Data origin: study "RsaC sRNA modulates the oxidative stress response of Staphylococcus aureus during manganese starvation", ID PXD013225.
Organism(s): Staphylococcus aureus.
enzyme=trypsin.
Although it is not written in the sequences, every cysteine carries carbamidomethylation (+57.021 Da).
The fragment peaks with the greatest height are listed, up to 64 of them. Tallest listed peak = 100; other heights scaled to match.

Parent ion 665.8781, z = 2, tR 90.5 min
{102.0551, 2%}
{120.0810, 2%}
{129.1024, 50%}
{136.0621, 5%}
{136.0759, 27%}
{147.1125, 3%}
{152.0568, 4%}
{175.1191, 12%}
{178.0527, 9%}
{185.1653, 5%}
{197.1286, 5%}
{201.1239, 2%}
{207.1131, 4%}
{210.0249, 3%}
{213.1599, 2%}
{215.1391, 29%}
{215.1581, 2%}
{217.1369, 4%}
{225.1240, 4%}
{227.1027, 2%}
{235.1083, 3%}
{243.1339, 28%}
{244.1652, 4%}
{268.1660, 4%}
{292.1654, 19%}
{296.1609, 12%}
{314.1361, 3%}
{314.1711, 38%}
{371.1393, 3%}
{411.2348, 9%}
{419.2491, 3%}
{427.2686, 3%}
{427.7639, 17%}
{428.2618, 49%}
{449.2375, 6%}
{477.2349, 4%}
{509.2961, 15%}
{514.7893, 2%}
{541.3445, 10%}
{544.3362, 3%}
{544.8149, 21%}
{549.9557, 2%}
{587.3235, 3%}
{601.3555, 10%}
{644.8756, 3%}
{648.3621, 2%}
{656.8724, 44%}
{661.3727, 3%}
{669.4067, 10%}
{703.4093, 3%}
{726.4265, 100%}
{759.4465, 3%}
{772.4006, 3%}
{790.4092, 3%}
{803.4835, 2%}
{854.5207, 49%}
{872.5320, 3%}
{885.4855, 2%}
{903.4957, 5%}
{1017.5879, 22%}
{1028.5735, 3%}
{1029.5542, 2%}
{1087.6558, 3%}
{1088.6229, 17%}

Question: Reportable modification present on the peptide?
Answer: Nope.

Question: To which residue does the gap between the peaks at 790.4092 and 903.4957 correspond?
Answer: Taking the difference yields 113.0865, in agreement with leucine or isoleucine (L/I), residue mass 113.0841.

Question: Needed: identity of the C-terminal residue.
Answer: R, that is, arginine.

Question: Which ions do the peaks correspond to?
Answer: 175.12: y1, 428.26: y4, 541.34: y5, 669.41: y6, 726.43: y7, 854.52: y8, 427.76: y8(2+), 1017.59: y9, 509.30: y9(2+), 1088.62: y10, 544.81: y10(2+), 601.36: y11(2+), 243.13: b2, 314.17: b3, 477.23: b4, 790.41: b7, 903.50: b8, 411.23: y4-17, 419.25: y8-17(2+), 225.12: b2-18, 296.16: b3-18, 587.32: b5-18, 772.40: b7-18, 885.49: b8-18, 102.06: a1, 215.14: a2, 449.24: a4, 656.87: precursor-18(2+), 207.11: internal-AY-28, 235.11: internal-AY, 268.17: internal-IPG, 292.17: internal-YK, 427.27: internal-KGQI, 136.08: Y immonium

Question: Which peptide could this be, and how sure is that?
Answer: ELAYKGQIPGVR
Posterior probability: 99%

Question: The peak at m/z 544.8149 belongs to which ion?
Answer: The annotation at m/z 544.8149 is y10(2+), which stands for the last 10 residues (AYKGQIPGVR), charge 2+.

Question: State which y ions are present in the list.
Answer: y1, y4, y5, y6, y7, y8, y9, y10 and y11.

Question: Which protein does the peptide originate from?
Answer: Small ribosomal subunit protein uS14B (rpsZ, P66411), residues 46 to 57.

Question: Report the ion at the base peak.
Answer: m/z 726.4265 is identified as y7, representing the last 7 residues (GQIPGVR), charge 1+.